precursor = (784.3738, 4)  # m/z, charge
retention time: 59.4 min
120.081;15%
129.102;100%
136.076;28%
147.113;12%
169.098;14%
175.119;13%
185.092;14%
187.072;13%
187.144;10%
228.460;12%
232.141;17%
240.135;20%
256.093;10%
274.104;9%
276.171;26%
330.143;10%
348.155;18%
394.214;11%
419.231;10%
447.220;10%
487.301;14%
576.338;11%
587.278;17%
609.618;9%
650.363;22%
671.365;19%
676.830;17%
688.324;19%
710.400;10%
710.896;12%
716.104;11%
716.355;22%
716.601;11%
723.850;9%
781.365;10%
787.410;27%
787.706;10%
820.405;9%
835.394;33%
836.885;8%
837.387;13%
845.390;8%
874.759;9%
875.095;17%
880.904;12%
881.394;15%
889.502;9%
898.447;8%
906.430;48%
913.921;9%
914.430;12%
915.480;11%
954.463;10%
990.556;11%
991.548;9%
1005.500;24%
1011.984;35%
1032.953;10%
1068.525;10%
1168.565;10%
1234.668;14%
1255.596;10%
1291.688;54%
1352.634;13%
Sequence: ASDPAAYVSHLPVHQDGSCNGLQHYAALGR
Certainty: 0.99
PTMs: none | Monoisotopic mass: 3133.4788 Da | Backbone bonds with an ion: 16 of 29 | Protein's organism: Homo sapiens | Measured neutral mass: 3133.466 Da
Fragment assignments:
- y1, 175.119
- y2, 232.141
- y5, 487.301
- y6, 650.363
- y7^2, 394.214
- y8, 915.480
- y14^2, 723.850
- y15^2, 781.365
- y16^2, 845.390
- y17^2, 913.921
- y17^3, 609.618
- y19^2, 1011.984
- y20^2, 1068.525
- y23^3, 820.405
- y24^3, 874.759
- y25^3, 898.447
- y27^3, 954.463
- y27^4, 716.104
- b3, 274.104
- y16-NH3^2, 836.885
- b3-H2O, 256.093
- PAA internal, 240.135
- YAAL internal, 419.231
- immonium Y, 136.076
- y27^4 isotope, 716.355
- y27^4 2nd isotope, 716.601
- y16-NH3^2 isotope, 837.387
- y24^3 isotope, 875.095
- y17^2 isotope, 914.430
Another precursor seems to contribute: ITPSYVAFTPEGER/2 at m/z 783.89, with y5 587.278, y6 688.324, y7 835.394, y8 906.430, y9 1005.500, y10 1168.565, y11 1255.596

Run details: Origin (species): Homo sapiens. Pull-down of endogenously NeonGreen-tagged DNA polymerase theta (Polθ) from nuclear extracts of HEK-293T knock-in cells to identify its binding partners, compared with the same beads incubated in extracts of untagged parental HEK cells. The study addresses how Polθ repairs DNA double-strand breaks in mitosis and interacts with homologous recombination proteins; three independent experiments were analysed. Experimental condition: strain: HEK-293T; material: nuclear extract; extract: mNeonGreen-Trap immunoprecipitation. The peptides come from proteins digested with trypsin. Instrument = Orbitrap Exploris 480; fragmentation = HCD.